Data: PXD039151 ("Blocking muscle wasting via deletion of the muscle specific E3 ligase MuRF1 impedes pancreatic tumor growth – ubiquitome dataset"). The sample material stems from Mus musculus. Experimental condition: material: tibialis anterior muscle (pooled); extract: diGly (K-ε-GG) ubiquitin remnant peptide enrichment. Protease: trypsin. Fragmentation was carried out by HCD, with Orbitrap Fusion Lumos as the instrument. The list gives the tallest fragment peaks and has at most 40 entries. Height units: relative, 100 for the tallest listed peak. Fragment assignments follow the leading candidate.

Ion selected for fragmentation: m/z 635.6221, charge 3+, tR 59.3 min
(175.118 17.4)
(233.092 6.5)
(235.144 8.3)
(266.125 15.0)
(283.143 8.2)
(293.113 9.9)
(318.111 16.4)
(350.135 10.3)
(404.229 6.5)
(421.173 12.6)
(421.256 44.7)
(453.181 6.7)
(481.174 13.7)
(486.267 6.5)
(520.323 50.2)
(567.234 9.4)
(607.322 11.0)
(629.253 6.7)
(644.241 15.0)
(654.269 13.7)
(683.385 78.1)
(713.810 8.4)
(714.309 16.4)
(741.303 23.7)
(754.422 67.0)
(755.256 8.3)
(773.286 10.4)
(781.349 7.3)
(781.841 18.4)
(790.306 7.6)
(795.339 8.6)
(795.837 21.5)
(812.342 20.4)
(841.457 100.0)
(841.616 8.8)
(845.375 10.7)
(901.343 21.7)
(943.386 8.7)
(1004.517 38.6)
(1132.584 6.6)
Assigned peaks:
| m/z | ion |
|---|---|
| 175.118 | y(1) |
| 421.256 | y(3) |
| 520.323 | y(4) |
| 683.385 | y(5) |
| 754.422 | y(6) |
| 841.457 | y(7) |
| 1004.517 | y(8) |
| 1132.584 | y(9) |
| 318.111 | b(3) |
| 481.174 | b(4) |
| 644.241 | b(5) |
| 773.286 | b(6) |
| 901.343 | b(7) |
| 404.229 | y(3)-NH3 |
| 453.181 | a(4) |
| 293.113 | int. EY |
| 350.135 | int. GEY |
| 421.173 | int. YEQ |
Best candidate: MGEYYEQYSAYVFVR (0.99)
PTMs: none
Monoisotopic mass: 1903.8451 Da
Precursor mass error: -0.3 ppm
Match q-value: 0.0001
Species: Mus musculus
Measured neutral mass: 1903.844 Da